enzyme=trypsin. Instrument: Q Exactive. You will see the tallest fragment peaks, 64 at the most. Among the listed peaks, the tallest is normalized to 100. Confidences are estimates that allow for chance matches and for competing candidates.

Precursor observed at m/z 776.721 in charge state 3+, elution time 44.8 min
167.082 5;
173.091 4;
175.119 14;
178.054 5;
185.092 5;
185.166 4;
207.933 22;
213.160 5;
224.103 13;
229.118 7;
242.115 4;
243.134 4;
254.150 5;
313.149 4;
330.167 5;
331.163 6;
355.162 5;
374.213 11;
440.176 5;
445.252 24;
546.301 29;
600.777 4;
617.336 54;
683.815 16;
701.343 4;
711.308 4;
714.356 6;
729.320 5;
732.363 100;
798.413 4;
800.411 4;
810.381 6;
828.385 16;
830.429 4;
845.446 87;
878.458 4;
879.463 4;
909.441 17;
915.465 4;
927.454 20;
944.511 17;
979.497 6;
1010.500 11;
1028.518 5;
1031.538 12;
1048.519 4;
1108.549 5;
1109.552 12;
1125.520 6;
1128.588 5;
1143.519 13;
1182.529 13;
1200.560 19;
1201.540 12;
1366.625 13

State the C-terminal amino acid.
Residue: arginine (R).

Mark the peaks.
[(175.119, "y1"), (374.213, "y3"), (445.252, "y4"), (546.301, "y5"), (617.336, "y6"), (732.363, "y7"), (845.446, "y8"), (944.511, "y9"), (1031.538, "y10"), (1128.588, "y11"), (701.343, "y14²⁺"), (800.411, "y16²⁺"), (729.320, "b6"), (828.385, "b7"), (927.454, "b8"), (1028.518, "b9"), (1143.519, "b10"), (1200.560, "b11"), (600.777, "b11²⁺"), (714.356, "y7-H2O"), (711.308, "b6-H2O"), (810.381, "b7-H2O"), (909.441, "b8-H2O"), (1010.500, "b9-H2O"), (1125.520, "b10-H2O"), (1182.529, "b11-H2O"), (1366.625, "b13-H2O"), (683.815, "b13-H2O²⁺"), (167.082, "PS-H2O internal"), (173.091, "AT internal"), (185.092, "PS internal"), (185.166, "VL-CO internal"), (213.160, "VL internal"), (224.103, "GPS-H2O internal"), (229.118, "LD internal"), (242.115, "GPS internal"), (243.134, "EI internal")]

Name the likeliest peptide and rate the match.
EGYEIHVVTDGPSVLDATAAQR
Match confidence: 99%
Other candidates: none in contention